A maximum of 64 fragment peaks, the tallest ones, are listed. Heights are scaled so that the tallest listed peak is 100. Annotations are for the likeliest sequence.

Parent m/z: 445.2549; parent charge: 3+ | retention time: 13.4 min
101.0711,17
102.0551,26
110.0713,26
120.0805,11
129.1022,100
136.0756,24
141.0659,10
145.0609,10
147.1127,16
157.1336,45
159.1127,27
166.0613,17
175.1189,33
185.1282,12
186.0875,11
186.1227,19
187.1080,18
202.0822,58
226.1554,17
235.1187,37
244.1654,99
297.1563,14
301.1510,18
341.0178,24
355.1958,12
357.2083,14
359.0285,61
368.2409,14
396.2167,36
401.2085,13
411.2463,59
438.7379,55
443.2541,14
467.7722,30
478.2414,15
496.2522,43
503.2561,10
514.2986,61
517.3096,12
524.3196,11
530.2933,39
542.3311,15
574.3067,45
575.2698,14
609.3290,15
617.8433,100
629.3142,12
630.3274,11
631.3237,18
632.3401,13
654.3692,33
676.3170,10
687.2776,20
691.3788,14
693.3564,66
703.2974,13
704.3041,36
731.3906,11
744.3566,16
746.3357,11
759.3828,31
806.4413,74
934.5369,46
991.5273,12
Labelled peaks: 129.1022 y1-18, 617.8433 y11(2+), 244.1654 y2, 806.4413 y7, 693.3564 y6, 934.5369 y8, 530.2933 y5, 467.7722 y8(2+), 159.1127 a2, 136.0756 immonium Y, 301.1510 b3, 187.1080 b2, 101.0711 immonium Q, 226.1554 y2-18, 147.1127 y1, 609.3290 y11-17(2+), 297.1563 internal-AQP, 355.1958 y3-17, 517.3096 y9(2+)
Hits:
  VSNVKLYSAQPK: 99%
Modifications: none; Calculated monoisotopic mass: 1332.7402 Da; Backbone bonds with an ion: 9 of 11; Stretches of unproven order: S8-Q10

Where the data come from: The sample was obtained from Akkermansia muciniphila ATCC BAA-835. Sample details: strain: MucT (ATCC BAA-835); material: cells; medium: basal medium; treatment: vehicle control; time: 12 h. Protease for the digest: trypsin. The measurements used Orbitrap Exploris 480 as the mass spectrometer and HCD for fragmentation.